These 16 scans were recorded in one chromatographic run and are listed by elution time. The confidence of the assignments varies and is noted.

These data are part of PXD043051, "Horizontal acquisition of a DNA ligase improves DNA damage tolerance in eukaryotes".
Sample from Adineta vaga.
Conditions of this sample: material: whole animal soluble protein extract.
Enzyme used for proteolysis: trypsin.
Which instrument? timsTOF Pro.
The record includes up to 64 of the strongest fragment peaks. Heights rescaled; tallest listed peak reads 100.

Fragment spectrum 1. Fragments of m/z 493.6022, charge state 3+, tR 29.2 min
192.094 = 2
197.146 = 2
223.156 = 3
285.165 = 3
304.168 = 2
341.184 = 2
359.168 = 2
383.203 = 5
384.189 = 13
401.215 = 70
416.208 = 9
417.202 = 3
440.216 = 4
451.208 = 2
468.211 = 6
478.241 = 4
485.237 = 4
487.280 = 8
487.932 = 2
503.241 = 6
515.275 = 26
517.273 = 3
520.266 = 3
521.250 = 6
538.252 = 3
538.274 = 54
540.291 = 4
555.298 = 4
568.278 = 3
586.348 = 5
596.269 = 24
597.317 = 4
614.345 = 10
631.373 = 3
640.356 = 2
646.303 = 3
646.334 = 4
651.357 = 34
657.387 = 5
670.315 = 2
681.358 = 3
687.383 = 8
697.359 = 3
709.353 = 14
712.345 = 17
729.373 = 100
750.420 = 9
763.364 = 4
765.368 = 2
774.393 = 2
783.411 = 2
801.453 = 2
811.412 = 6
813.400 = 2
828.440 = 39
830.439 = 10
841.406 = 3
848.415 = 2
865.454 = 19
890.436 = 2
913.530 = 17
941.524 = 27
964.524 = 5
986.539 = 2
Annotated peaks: nothing assigned
Peptide call: not identified

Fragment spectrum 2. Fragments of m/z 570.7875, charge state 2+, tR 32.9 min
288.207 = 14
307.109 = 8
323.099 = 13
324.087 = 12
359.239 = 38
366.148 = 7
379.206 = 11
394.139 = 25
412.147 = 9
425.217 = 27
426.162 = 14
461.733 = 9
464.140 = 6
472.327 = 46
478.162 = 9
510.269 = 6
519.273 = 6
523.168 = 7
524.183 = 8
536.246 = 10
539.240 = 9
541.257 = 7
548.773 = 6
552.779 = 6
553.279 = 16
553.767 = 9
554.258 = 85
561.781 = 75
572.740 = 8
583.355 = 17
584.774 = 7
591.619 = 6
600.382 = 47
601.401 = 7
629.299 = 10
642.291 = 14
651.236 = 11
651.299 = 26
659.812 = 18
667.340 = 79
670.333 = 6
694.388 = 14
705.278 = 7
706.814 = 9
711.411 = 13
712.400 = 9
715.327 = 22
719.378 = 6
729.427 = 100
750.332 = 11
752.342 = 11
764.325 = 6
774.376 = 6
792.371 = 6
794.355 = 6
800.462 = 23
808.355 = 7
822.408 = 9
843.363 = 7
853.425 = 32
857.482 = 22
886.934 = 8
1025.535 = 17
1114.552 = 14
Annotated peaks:
mz,ion
288.207,y(2)
359.239,y(3)
472.327,y(4)
600.382,y(5)
729.427,y(6)
800.462,y(7)
857.482,y(8)
1025.535,y(10)
412.147,b(5)
583.355,y(5)-NH3
711.411,y(6)-H2O
712.400,y(6)-NH3
323.099,b(4)-H2O
324.087,b(4)-NH3
394.139,b(5)-H2O
651.236,b(7)-H2O
764.325,b(8)-H2O
561.781,prec-H2O 2+
Peptide call: DQ[-17.0265]GGAEQLALR - 70%

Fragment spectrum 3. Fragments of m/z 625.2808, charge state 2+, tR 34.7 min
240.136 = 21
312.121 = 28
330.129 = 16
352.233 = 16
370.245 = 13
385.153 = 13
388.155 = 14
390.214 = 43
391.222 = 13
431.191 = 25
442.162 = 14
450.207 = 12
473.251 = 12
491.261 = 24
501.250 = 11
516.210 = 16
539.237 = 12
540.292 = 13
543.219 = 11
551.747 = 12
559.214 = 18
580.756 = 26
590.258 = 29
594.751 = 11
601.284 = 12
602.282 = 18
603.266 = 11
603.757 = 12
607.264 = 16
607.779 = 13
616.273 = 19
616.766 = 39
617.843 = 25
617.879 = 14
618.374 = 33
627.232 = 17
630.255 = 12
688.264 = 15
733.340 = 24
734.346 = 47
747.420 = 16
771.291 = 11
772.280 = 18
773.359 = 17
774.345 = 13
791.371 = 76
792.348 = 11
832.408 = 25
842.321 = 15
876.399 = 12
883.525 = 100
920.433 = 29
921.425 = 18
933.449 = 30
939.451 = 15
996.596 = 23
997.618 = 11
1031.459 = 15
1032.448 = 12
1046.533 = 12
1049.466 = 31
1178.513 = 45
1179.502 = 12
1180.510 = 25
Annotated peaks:
mz,ion
390.214,y(3)
491.261,y(4)
734.346,y(6)
791.371,y(7)
1049.466,y(9)
1178.513,y(10)
312.121,b(3)
516.210,b(5)
630.255,b(6)
473.251,y(4)-H2O
773.359,y(7)-H2O
774.345,y(7)-NH3
920.433,y(8)-H2O
921.425,y(8)-NH3
1031.459,y(9)-H2O
1032.448,y(9)-NH3
580.756,y(10)-H2O 2+
842.321,b(8)-H2O
616.273,prec-H2O 2+
616.766,prec-NH3 2+
Peptide call: AEE[-18.0106]FGNETWGK - 40%

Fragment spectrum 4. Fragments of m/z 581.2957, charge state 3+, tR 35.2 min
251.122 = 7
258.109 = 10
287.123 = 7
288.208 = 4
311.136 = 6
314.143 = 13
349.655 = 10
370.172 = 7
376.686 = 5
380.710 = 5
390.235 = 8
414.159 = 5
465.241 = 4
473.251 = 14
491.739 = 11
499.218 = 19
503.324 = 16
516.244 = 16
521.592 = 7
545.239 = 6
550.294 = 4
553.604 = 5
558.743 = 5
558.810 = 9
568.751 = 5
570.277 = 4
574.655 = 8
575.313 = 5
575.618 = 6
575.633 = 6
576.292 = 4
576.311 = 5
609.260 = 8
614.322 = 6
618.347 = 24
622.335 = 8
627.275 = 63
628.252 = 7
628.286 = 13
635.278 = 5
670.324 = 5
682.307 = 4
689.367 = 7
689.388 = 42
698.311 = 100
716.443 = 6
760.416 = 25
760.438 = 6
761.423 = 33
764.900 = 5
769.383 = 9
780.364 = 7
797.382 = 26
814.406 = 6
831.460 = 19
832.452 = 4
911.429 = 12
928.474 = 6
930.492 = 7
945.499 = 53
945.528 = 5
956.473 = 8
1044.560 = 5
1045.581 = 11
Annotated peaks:
mz,ion
390.235,y(3)
503.324,y(4)
618.347,y(5)
689.388,y(6)
760.416,y(7)
380.710,y(7) 2+
831.460,y(8)
945.499,y(9)
473.251,y(9) 2+
1044.560,y(10)
622.335,y(12) 2+
370.172,b(4)
499.218,b(5)
627.275,b(6)
698.311,b(7)
797.382,b(8)
911.429,b(9)
928.474,y(9)-NH3
609.260,b(6)-H2O
780.364,b(8)-NH3
769.383,a(8)
575.618,prec-NH3 3+
258.109,internal-EQ
Peptide call: QSAT[-18.0106]EQAVNAAADLKDK - 40%; QS[-18.0106]ATEQAVNAAADLKDK - 30%; QSATE[-18.0106]QAVNAAADLKDK - 20%
From protein: Lea1-C (D4NWE1)

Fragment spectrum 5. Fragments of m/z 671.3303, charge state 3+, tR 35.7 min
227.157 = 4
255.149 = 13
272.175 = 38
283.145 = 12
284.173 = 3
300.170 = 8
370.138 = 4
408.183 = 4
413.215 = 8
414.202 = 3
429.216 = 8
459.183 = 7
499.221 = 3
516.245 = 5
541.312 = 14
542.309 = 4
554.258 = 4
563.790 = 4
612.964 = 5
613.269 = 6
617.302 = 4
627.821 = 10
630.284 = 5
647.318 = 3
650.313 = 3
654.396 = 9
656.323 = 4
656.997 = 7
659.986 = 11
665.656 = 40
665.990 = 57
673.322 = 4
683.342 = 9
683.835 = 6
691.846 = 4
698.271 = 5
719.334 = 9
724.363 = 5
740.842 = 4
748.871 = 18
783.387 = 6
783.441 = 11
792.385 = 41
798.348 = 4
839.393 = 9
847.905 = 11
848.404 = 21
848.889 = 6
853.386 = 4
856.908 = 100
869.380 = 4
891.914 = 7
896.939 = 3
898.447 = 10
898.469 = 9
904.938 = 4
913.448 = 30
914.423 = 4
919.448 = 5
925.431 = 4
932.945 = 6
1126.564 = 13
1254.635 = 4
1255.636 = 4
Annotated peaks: nothing assigned
Peptide call: unidentified

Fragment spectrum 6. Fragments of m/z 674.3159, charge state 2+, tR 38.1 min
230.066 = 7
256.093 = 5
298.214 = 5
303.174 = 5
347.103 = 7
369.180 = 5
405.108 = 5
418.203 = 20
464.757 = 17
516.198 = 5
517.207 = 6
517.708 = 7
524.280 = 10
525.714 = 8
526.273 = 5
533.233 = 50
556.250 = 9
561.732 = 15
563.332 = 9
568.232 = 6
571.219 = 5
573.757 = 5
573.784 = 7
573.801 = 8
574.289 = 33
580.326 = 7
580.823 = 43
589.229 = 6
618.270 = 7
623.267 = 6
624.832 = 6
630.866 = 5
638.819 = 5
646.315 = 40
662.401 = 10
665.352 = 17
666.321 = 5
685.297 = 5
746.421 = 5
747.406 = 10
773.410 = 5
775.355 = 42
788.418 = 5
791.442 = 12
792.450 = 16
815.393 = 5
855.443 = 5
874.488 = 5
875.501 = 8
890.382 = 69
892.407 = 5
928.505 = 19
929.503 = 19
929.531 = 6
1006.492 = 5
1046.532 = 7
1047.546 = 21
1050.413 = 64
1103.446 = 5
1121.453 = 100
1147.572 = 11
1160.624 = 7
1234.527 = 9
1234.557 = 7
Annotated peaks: nothing assigned
Peptide call: not identified

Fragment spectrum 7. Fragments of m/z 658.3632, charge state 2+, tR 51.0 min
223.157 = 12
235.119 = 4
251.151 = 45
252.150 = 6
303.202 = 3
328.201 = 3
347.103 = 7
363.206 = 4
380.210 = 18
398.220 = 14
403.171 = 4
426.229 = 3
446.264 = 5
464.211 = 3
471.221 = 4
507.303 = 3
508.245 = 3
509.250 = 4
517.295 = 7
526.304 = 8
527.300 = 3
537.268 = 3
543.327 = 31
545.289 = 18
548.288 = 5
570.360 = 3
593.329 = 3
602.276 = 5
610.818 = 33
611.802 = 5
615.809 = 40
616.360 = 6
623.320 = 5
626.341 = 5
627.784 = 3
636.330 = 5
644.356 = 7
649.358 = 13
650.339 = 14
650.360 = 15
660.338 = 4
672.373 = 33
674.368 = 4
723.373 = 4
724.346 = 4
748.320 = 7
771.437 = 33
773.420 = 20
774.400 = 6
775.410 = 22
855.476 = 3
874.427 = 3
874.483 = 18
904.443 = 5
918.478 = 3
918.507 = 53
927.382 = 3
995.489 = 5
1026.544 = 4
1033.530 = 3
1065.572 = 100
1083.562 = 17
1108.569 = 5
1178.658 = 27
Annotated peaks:
mz,ion
543.327,y(5)
672.373,y(6)
771.437,y(7)
918.507,y(8)
1065.572,y(9)
1178.658,y(10)
251.151,b(2)
398.220,b(3)
545.289,b(4)
644.356,b(5)
328.201,y(3)-NH3
526.304,y(5)-NH3
380.210,b(3)-H2O
626.341,b(5)-H2O
223.157,a(2)
517.295,a(4)
616.360,a(5)
649.358,prec-H2O 2+
Peptide call: HLFFVEPTAVR - 99%
Calculated monoisotopic mass: 1314.7085 Da
Share of listed intensity explained: 56%

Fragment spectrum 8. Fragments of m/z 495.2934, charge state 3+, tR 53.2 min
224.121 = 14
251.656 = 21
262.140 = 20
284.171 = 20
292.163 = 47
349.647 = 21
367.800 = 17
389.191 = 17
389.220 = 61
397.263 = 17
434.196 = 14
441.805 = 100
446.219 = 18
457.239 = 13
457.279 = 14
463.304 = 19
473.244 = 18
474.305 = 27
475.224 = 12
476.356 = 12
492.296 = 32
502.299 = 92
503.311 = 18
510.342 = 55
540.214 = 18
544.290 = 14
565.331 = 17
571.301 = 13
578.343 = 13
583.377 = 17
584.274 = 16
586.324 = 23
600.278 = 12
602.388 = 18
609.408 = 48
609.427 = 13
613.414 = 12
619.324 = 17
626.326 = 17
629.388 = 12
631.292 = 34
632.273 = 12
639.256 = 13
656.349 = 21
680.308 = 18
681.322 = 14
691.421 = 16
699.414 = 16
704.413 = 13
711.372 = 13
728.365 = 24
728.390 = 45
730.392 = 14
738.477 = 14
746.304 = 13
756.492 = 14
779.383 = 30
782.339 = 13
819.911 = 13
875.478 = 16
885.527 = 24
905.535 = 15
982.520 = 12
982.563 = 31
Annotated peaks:
mz,ion
284.171,y(2)
397.263,y(3)
510.342,y(4)
609.408,y(5)
885.527,y(7)
982.563,y(8)
292.163,b(2)
389.220,b(3)
502.299,b(4)
251.656,b(4) 2+
728.390,b(6)
875.478,b(7)
711.372,b(6)-NH3
474.305,a(4)
463.304,internal-VIIH
473.244,internal-PEFV
586.324,internal-PEFVI
Peptide call: KYPLPEFVIIHK - 99%
Calculated monoisotopic mass: 1482.8599 Da
Share of listed intensity explained: 40%

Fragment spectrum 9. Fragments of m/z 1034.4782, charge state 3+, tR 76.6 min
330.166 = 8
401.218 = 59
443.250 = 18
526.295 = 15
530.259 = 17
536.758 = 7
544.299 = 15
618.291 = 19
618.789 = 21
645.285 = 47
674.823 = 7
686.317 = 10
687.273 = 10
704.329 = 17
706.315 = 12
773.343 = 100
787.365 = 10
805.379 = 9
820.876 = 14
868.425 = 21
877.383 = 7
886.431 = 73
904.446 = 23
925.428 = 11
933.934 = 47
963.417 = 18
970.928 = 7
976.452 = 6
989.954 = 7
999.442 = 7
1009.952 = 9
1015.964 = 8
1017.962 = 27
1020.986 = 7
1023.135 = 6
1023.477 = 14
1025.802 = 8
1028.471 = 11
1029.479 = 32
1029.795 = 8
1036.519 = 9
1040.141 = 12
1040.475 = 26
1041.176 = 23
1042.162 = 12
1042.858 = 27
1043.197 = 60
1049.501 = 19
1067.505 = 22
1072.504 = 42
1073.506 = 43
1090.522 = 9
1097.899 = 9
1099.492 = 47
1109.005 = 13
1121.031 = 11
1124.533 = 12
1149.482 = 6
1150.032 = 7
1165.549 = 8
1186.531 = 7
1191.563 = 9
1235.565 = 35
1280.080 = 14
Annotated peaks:
mz,ion
401.218,y(3)
530.259,y(4)
645.285,y(5)
773.343,y(6)
886.431,y(7)
1072.504,y(8)
536.758,y(8) 2+
1235.565,y(9)
618.291,y(9) 2+
674.823,y(10) 2+
1017.962,y(17) 2+
1099.492,y(18) 2+
330.166,b(3)
443.250,b(4)
544.299,b(5)
704.329,b(6)
805.379,b(7)
904.446,b(8)
1067.505,b(9)
1124.533,b(10)
868.425,y(7)-H2O
526.295,b(5)-H2O
686.317,b(6)-H2O
787.365,b(7)-H2O
1049.501,b(9)-H2O
1028.471,prec-H2O 3+
618.789,y(9) 2+ 13C
1073.506,y(8) 13C
Peptide call: TVELTC[+57.0215]TVYGGDQNTNIYWIQDEPER - 99%
Calculated monoisotopic mass: 3100.4084 Da
Share of listed intensity explained: 60%

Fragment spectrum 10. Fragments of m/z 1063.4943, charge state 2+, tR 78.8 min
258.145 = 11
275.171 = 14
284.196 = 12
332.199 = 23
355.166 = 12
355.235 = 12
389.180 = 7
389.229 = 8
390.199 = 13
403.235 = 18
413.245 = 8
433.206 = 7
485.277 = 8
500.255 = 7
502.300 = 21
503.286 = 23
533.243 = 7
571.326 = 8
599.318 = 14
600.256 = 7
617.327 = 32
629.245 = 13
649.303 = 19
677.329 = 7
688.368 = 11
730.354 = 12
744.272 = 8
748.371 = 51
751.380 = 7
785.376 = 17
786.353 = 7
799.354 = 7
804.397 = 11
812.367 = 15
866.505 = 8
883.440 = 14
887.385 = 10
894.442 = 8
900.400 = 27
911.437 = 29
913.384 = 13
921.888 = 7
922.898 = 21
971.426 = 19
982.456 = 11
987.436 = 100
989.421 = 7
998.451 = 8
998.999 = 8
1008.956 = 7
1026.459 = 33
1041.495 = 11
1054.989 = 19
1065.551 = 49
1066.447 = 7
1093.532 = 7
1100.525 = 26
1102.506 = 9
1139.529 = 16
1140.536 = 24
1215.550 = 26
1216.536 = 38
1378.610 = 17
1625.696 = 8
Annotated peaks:
mz,ion
275.171,y(2)
390.199,y(3)
503.286,y(4)
688.368,y(6)
785.376,y(7)
900.400,y(8)
987.436,y(9)
1100.525,y(10)
1215.550,y(11)
1378.610,y(12)
921.888,y(16) 2+
971.426,y(17) 2+
284.196,b(3)
355.235,b(4)
502.300,b(5)
617.327,b(6)
748.371,b(7)
911.437,b(8)
1026.459,b(9)
1139.529,b(10)
258.145,y(2)-NH3
485.277,y(4)-H2O
913.384,y(16)-NH3 2+
998.451,y(18)-NH3 2+
599.318,b(6)-H2O
730.354,b(7)-H2O
883.440,a(8)
1054.989,prec-NH3 2+
433.206,internal-VAFD
Peptide call: LAVAFDMYDISDD[-18.0106]GQIDQK - 85%
Calculated monoisotopic mass: 2124.9674 Da
Share of listed intensity explained: 59%
From protein: EF-hand domain-containing protein (EDS130_LOCUS23120, A0A814TF22)

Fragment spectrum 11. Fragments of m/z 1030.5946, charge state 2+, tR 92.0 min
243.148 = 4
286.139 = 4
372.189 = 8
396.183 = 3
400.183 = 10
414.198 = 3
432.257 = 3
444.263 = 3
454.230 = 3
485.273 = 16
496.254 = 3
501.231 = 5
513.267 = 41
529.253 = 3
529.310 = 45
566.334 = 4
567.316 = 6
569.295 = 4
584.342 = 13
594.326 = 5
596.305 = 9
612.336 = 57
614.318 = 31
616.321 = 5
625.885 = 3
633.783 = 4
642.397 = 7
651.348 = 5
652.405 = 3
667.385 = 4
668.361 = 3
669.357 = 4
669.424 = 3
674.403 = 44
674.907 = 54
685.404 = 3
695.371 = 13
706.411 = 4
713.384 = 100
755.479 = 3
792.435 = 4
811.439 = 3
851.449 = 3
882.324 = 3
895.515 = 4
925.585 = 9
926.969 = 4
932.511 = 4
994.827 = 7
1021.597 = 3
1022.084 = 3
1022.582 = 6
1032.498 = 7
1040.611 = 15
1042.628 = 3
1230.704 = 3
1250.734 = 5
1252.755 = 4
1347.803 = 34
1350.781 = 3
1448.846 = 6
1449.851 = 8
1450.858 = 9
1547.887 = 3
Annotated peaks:
mz,ion
432.257,y(4)
529.310,y(5)
642.397,y(6)
755.479,y(7)
925.585,y(9)
1040.611,y(10)
1347.803,y(13)
674.403,y(13) 2+
1448.846,y(14)
400.183,b(4)
513.267,b(5)
612.336,b(6)
713.384,b(7)
594.326,b(6)-H2O
695.371,b(7)-H2O
243.148,a(3)
372.189,a(4)
485.273,a(5)
584.342,a(6)
1021.597,prec-H2O 2+
1022.084,prec-NH3 2+
286.139,internal-GVE
674.907,y(13) 2+ 13C
1022.582,prec-NH3 2+ 13C
1449.851,y(14) 13C
1450.858,y(14) 13C2
Peptide call: [+57.0215]-GGVEIVTPPLDGLILPGVTR - 35%; [+57.0215]-GGVELVTPPLDGLILPGVTR - 35%

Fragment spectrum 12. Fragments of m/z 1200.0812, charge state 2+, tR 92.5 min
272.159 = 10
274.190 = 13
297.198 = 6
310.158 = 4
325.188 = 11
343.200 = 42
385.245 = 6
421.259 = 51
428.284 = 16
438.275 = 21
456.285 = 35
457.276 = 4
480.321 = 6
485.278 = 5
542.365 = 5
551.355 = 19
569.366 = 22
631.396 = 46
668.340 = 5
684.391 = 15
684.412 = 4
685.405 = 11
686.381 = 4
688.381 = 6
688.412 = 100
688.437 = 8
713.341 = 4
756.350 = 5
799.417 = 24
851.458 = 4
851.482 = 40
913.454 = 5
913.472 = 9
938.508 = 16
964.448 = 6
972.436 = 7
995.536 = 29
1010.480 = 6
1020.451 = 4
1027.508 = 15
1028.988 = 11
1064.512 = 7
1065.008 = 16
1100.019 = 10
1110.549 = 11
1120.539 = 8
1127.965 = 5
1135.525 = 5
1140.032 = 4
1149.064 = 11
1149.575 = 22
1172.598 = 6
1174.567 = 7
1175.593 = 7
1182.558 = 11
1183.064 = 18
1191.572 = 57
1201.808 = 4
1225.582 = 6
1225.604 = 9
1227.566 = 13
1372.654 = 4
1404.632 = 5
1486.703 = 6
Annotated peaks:
mz,ion
274.190,y(2)
421.259,y(3)
631.396,y(5)
688.412,y(6)
851.482,y(7)
938.508,y(8)
995.536,y(9)
1110.549,y(10)
1225.582,y(11)
1372.654,y(12)
1486.703,y(13)
913.454,b(9)
1027.508,b(10)
1174.567,b(11)
1404.632,b(13)
1010.480,b(10)-NH3
1191.572,prec-NH3 2+
Peptide call: [+57.0215]-SVAALLDDANFDDGSYGPLFVR - 30%; SVAALLD[+57.0215]DANFDDGSYGPLFVR - 20%; SVAALLDD[+57.0215]ANFDDGSYGPLFVR - 20%

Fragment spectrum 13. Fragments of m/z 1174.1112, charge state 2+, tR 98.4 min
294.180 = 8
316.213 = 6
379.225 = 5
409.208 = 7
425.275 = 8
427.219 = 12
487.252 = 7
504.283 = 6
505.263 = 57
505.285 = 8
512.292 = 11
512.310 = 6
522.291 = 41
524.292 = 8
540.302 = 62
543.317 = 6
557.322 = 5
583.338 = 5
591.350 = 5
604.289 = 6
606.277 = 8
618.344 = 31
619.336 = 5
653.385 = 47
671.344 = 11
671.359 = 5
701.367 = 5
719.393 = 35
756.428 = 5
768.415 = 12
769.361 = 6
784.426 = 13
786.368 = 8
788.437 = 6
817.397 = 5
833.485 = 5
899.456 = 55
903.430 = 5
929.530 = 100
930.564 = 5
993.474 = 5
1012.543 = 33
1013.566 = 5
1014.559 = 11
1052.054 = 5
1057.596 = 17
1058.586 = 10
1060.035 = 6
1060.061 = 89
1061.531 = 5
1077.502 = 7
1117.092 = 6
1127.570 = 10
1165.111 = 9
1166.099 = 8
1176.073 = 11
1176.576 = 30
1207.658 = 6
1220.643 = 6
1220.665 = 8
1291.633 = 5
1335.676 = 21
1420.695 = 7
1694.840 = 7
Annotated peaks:
mz,ion
505.263,y(4)
618.344,y(5)
719.393,y(6)
929.530,y(8)
1057.596,y(9)
1220.643,y(10)
1335.676,y(11)
1694.840,y(14)
1060.061,y(18) 2+
427.219,b(4)
540.302,b(5)
653.385,b(6)
768.415,b(7)
899.456,b(8)
1012.543,b(9)
1127.570,b(10)
487.252,y(4)-H2O
409.208,b(4)-H2O
522.291,b(5)-H2O
512.310,a(5)
1165.111,prec-H2O 2+
425.275,internal-IPTL
671.344,internal-PTLIDM
Peptide call: DIPTLIDMLDYQPLTIQ[+0.9840]QTK - 55%; DIPTLIDMLDYQPLTIQQ[+0.9840]TK - 35%

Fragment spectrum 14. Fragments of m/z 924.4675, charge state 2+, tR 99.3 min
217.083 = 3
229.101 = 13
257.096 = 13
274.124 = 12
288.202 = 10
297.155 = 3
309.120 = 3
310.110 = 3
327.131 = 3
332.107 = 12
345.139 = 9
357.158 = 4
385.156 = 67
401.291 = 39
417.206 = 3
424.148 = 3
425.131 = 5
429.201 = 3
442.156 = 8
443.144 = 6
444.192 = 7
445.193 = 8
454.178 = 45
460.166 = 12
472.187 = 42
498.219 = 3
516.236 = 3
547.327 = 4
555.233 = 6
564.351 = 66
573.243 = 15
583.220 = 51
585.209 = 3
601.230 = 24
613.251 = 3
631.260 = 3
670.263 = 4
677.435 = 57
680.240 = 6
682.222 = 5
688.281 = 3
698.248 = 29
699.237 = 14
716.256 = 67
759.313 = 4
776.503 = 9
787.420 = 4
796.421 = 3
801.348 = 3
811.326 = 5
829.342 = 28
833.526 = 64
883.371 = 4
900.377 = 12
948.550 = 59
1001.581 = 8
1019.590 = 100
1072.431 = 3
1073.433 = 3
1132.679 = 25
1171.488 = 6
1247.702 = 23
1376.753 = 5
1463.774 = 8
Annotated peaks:
mz,ion
288.202,y(2)
948.550,y(8)
1019.590,y(9)
1132.679,y(10)
1247.702,y(11)
1376.753,y(12)
1463.774,y(13)
796.421,y(14) 2+
257.096,b(2)
385.156,b(3)
472.187,b(4)
601.230,b(5)
716.256,b(6)
829.342,b(7)
900.377,b(8)
1001.581,y(9)-H2O
787.420,y(14)-H2O 2+
454.178,b(4)-H2O
583.220,b(5)-H2O
698.248,b(6)-H2O
699.237,b(6)-NH3
811.326,b(7)-H2O
229.101,a(2)
357.158,a(3)
444.192,a(4)
801.348,a(7)
217.083,internal-SE
327.131,internal-QSE-H2O
332.107,internal-SED
345.139,internal-QSE
429.201,internal-EDIA
445.193,internal-SEDI
460.166,internal-QSED
Peptide call: C[+39.9949]IQSEDIAEGVLYVLR - 75%

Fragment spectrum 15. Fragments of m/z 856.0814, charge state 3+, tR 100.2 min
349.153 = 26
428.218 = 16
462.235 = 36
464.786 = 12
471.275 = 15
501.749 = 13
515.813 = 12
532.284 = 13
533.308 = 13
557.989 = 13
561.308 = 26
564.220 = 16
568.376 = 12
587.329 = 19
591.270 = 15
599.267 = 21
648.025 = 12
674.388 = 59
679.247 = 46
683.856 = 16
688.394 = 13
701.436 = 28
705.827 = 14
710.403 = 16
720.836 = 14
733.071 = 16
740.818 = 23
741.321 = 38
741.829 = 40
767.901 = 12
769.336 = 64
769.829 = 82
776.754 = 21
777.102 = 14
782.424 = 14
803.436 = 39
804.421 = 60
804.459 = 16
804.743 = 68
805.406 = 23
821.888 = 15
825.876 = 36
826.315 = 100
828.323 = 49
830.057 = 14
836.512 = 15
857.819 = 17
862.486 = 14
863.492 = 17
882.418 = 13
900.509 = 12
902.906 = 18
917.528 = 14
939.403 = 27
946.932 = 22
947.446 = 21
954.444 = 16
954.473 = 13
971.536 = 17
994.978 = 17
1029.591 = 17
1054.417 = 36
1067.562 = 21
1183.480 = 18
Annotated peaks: nothing assigned
Peptide call: unidentified

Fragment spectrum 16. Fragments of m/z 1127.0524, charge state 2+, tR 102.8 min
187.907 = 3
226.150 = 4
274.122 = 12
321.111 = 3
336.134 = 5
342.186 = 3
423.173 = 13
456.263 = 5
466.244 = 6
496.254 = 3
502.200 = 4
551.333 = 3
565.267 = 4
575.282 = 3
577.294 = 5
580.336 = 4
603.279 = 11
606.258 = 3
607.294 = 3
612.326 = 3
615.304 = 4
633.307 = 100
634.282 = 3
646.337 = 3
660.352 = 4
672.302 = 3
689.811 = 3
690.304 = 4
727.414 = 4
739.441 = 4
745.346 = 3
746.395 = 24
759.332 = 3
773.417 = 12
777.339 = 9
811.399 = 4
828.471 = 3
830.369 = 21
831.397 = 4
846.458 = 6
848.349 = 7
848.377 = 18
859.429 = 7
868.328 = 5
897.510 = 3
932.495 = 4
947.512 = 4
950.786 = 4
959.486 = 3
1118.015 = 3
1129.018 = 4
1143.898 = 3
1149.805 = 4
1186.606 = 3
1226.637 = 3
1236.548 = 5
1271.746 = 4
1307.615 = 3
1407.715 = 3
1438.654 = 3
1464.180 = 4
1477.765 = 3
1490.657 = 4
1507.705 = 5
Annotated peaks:
mz,ion
336.134,y(2)
423.173,y(3)
633.307,y(5)
746.395,y(6)
603.279,b(6)
690.304,b(7)
777.339,b(8)
848.377,b(9)
1236.548,b(13)
1307.615,b(14)
1507.705,b(16)
615.304,y(5)-H2O
672.302,b(7)-H2O
759.332,b(8)-H2O
830.369,b(9)-H2O
575.282,a(6)
Peptide call: DSFGPVSSAPFGSASILPISWM - 90%
Calculated monoisotopic mass: 2252.0824 Da
Share of listed intensity explained: 54%